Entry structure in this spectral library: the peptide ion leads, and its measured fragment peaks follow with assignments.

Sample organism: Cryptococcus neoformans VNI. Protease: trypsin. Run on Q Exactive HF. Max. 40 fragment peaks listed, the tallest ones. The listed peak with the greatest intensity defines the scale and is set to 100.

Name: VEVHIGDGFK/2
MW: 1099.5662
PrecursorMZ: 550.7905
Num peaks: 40
70.066 15
72.081 100 immonium V
84.081 9 immonium K-NH3
86.097 24 immonium L/I
101.071 6
110.072 9 immonium H
115.087 10
120.081 6 immonium F
129.102 23 y1-H2O
130.086 8 y1-NH3
143.082 12
147.113 22 y1
159.076 8
171.149 27
175.119 6
199.144 14
201.123 18 a2
214.118 5
226.119 8
229.118 40 b2
254.150 11
282.145 5
347.203 5
351.202 16 y3
387.200 14 y7++
393.727 14
409.236 5
418.243 6
436.735 23 y8++
465.247 10 b4
501.255 6 y9++
523.250 13 y5
561.335 10
578.330 6 b5
622.365 11
625.829 7
636.335 14 y6
764.403 5
773.392 9 y7
786.445 13
Confidence: confident